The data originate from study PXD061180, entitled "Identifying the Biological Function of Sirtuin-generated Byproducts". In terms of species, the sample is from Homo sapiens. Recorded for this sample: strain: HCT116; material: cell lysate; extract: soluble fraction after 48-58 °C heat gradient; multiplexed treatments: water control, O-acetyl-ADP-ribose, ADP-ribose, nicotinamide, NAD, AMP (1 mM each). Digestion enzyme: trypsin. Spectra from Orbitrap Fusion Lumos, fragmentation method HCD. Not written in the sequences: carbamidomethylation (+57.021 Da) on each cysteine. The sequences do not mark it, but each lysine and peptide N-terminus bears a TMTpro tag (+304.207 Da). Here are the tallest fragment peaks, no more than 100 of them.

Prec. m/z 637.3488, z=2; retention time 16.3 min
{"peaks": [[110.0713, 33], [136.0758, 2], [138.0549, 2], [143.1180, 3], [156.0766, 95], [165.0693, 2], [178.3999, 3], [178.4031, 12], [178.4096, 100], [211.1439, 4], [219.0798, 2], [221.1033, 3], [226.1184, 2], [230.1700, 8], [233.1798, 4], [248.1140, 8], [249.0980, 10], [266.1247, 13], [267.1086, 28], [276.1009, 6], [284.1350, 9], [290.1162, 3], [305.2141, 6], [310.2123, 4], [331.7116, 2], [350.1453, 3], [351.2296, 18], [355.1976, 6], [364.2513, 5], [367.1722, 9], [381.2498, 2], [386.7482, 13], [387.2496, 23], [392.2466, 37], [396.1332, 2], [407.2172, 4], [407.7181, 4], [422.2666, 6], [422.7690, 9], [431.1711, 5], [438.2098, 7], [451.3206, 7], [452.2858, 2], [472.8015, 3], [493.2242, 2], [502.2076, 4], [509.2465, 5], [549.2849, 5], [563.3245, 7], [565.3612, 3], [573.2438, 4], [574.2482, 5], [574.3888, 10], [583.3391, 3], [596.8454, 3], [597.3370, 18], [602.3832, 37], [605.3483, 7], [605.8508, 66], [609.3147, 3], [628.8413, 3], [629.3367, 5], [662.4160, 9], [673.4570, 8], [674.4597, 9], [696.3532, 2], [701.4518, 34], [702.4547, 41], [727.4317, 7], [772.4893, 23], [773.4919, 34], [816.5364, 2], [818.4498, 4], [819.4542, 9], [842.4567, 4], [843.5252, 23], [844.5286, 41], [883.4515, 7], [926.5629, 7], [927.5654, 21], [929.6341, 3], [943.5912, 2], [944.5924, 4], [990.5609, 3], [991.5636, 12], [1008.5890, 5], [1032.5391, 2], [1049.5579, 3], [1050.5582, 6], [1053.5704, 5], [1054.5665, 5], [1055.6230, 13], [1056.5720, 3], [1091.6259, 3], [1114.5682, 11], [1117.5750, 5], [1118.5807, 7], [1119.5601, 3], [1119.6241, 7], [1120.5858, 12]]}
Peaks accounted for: 156.0766 -> y1, 284.1350 -> y2, 431.1711 -> y3, 502.2076 -> y4, 573.2438 -> y5, 392.2466 -> b1, 602.3832 -> b3, 701.4518 -> b4, 772.4893 -> b5, 843.5252 -> b6, 990.5609 -> b7, 266.1247 -> y2-H2O, 267.1086 -> y2-NH3, 367.1722 -> y3-CH4SO, 438.2098 -> y4-CH4SO, 509.2465 -> y5-CH4SO, 818.4498 -> y8-CH4SO, 926.5629 -> b7-CH4SO, 364.2513 -> a1, 574.3888 -> a3, 673.4570 -> a4, 605.3483 -> precursor-CH4SO++, 290.1162 -> internal AAM(ox), 310.2123 -> internal PLV, 381.2498 -> internal PLVA, 452.2858 -> internal PLVAA, 110.0713 -> H immonium, 305.2141 -> whole tag
Proposed peptides:
1) SPLVAAM(ox)QH | near certain, 99%
Mods: oxidation on M7; Calculated mass: 1272.6821 Da; Explained intensity: 38%; Bonds covered: 7 of 8; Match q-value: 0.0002